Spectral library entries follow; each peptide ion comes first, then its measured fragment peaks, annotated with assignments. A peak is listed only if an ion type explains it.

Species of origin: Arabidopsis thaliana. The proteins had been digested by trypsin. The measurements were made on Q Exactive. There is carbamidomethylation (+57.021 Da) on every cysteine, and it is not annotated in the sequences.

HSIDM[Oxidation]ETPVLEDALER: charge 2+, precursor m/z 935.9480
453.216 17 b4
603.320 9 y5
665.294 4 b6-CH4SO
729.286 11 b6
732.345 6 y6
830.326 12 b7
845.439 13 y7
903.949 76 precursor-CH4SO(2+)
926.946 66 precursor-H2O(2+)
1041.561 100 y9
1142.610 37 y10
1271.652 30 y11
1354.694 35 y12-CH4SO
1418.688 22 y12
1469.718 52 y13-CH4SO
1533.706 29 y13
1582.797 54 y14-CH4SO
1629.754 42 y14-NH3
1646.806 40 y14
1669.834 47 y15-CH4SO
Estimated confidence: confident, 99%

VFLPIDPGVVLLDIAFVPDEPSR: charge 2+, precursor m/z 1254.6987
439.256 2 internal LPID
488.241 7 y4
579.320 3 internal PIDPGV
700.331 18 y6
799.403 4 y7
946.466 7 y8
1017.510 10 y9
1130.587 14 y10
1245.619 12 y11
1358.705 18 y12
1471.775 25 y13
1570.847 33 y14
1823.995 100 y17
1939.029 20 y18
2149.178 28 y20
Estimated confidence: confident, 99%

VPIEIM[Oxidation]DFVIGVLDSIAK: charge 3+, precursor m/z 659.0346
418.271 8 y4
439.259 10 b4
533.302 10 y5
552.343 11 b5
646.383 31 y6
699.378 11 b6
745.445 12 y7
802.472 100 y8
814.407 74 b7
824.444 18 y15-H2O(2+)
915.560 47 y9
961.477 42 b8
1060.547 48 b9
Estimated confidence: confident, 98%